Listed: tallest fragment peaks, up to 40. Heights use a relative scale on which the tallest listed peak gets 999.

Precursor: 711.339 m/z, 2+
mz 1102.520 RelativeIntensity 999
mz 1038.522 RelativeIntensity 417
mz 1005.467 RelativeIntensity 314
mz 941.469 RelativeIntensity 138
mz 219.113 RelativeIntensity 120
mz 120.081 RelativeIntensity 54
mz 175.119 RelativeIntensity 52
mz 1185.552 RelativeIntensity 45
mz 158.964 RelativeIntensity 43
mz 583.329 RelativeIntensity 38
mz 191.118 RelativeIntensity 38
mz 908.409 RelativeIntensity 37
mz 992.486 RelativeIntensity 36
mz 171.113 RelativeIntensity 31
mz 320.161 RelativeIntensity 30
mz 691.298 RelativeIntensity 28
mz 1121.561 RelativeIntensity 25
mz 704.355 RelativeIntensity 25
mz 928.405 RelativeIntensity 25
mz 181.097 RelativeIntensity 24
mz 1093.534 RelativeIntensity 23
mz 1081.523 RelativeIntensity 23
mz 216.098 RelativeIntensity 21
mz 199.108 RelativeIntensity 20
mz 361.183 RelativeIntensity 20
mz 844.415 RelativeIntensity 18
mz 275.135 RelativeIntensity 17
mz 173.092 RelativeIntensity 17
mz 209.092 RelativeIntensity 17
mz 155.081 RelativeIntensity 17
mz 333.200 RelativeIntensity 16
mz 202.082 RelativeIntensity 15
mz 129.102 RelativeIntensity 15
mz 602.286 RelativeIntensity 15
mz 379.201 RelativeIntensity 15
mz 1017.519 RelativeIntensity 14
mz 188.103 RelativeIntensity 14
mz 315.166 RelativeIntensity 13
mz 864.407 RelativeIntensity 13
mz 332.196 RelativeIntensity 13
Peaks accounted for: 120.08 is immonium F | 155.08 is internal PG | 171.11 is internal TP-CO | 173.09 is internal AT | 175.12 is y1 | 181.10 is internal TP-H2O | 191.12 is a2 | 199.11 is internal TP | 219.11 is b2 | 320.16 is b3 | 361.18 is y3 | 602.29 is y11++ | 704.36 is y6 | 844.42 is y8-CH4SO | 908.41 is y8 | 941.47 is y9-CH4SO | 1005.47 is y9 | 1038.52 is y10-CH4SO | 1102.52 is y10 | 1185.55 is y11-H2O
Candidate: FATPPGM(ox)TIEADR
Conf.: secure, 99%
Modifications: oxidation on M7
Molecular formula: C61H96N16O21S
Calculated mass: 1420.6657 Da
Bond coverage: 7 of 12
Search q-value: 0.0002
Source protein: histidine kinase (NVIE_005590, A0A060HDF3)
Location: 433-445
Observed mass: 1420.663 Da

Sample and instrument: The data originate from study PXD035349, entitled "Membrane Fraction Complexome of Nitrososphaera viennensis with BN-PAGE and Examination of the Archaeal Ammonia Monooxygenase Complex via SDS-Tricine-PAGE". Sample organism: Nitrososphaera viennensis EN76. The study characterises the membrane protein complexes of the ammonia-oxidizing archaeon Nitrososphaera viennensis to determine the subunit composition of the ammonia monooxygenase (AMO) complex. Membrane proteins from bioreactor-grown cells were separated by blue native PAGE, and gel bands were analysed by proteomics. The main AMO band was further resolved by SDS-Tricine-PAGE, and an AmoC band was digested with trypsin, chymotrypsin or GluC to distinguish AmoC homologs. Digested with trypsin. The mass spectrometer used for acquisition was Q Exactive HF. Where isotope peaks gave a fragment's charge, it was converted to its singly charged m/z.